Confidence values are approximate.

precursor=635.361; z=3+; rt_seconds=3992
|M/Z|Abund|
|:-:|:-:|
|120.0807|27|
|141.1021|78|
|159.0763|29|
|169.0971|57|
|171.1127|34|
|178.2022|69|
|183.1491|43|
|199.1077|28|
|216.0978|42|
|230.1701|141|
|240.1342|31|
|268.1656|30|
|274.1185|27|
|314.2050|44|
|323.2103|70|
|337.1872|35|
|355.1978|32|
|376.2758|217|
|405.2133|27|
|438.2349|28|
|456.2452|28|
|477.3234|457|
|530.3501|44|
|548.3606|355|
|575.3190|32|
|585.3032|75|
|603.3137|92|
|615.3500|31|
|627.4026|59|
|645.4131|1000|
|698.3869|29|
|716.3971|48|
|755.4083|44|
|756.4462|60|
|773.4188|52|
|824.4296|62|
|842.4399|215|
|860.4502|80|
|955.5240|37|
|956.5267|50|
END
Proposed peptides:
  TPIGSFLGSLASQPATK[TMT6plex]: secure
Modified residues: a TMT 6/10/11-plex tag on K17
Chemical formula: C83[13C]4H143N20[15N]O26
Theoretical neutral mass: 1903.0618 Da
Share of listed intensity explained: 92%
Bond coverage: 10 of 16
Protein's organism: Mus musculus
Stretches of unproven order: T1-P2, I3-S5, L10-Q13
Fragment annotation: y1+ (376.2758), y2+ (477.3234), y3+ (548.3606), y4+ (645.4131), y4++ (323.2103), b2+ (199.1077), b5+ (456.2452), b6+ (603.3137), b7+ (716.3971), b8+ (773.4188), b9+ (860.4502), y3-H2O+ (530.3501), y4-H2O+ (627.4026), y4-H2O++ (314.2050), y5-NH3+ (756.4462), b5-H2O+ (438.2349), b6-H2O+ (585.3032), b7-H2O+ (698.3869), b8-H2O+ (755.4083), b9-H2O+ (842.4399), b10-H2O+ (955.5240), a2+ (171.1127), a6+ (575.3190), int PA-CO (141.1021), int AS (159.0763), int PA (169.0971), int SQ (216.0978), int PIG (268.1656), int PIGS (355.1978), int IGSF (405.2133), int PIGSFL (615.3500), imm(F) (120.0807), cleaved tag (230.1701)

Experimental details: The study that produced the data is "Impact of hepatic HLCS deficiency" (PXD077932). The sample comes from Mus musculus. The sample: run type: fraction series; material: liver; genotype: Hlcs floxed; time: 24 h fasted; tmt mix: eGFP-injected control and iCre-injected Hlcs liver knockout; fraction: 11. Cleaved with trypsin. Instrument: Orbitrap Fusion Lumos (fragmentation by HCD).